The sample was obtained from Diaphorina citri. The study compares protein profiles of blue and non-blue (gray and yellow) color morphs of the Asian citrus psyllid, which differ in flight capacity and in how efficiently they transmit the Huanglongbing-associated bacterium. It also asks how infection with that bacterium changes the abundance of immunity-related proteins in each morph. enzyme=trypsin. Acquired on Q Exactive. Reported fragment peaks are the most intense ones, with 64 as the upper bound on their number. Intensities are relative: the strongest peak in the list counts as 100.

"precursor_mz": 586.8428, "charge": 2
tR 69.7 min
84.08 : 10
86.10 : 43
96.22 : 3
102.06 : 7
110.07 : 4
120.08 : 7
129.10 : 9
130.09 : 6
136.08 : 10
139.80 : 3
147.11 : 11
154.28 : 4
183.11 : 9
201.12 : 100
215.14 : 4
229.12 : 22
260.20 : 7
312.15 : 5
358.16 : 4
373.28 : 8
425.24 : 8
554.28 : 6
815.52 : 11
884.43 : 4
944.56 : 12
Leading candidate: DLEDLTILIK (prob. 99%)
Calculated monoisotopic mass: 1171.6700 Da; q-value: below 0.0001
Explained peaks: 201.12 [a2] | 86.10 [Imm-L/I] | 229.12 [b2] | 944.56 [y8] | 815.52 [y7] | 147.11 [y1] | 84.08 [Imm-K-NH3] | 129.10 [y1-H2O] | 373.28 [y3] | 260.20 [y2] | 102.06 [Imm-E] | 130.09 [y1-NH3] | 215.14 [internal LT] | 358.16 [b3]